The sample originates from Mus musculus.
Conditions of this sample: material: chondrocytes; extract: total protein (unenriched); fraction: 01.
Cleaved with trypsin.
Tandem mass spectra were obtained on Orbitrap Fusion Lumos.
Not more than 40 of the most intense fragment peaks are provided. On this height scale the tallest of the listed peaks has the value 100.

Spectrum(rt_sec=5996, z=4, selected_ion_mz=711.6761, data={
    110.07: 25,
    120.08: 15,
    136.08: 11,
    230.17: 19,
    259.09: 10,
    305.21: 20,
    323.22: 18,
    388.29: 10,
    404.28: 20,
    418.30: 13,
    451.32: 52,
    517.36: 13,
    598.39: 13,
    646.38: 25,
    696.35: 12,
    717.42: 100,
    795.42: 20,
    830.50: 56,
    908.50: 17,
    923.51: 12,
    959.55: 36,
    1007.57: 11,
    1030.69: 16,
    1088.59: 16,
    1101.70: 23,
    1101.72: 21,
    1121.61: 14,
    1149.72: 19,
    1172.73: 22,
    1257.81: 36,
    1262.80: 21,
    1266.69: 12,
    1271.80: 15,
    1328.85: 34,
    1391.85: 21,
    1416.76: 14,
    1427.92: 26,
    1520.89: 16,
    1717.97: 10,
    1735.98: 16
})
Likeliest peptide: [+304.2071]-VQGGALEESQLVAGVAFK[+304.2071]K[+304.2071]
Match confidence: firm, 99%
Other possibilities: n/a
Mods: a TMTpro tag on the N-terminus, a TMTpro tag on K18 and a TMTpro tag on K19
Share of listed intensity explained: 56%
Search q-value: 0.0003
Species: Mus musculus
Measured neutral mass: 2842.675 Da
Fragment assignments: 451.32: y1, 1030.69: y3, 1101.72: y4, 1257.81: y6, 1328.85: y7, 1427.92: y8, 404.28: b1, 646.38: b4, 717.42: b5, 830.50: b6, 959.55: b7, 1088.59: b8, 1416.76: b11, 259.09: int EE, 120.08: imm. F, 305.21: whole tag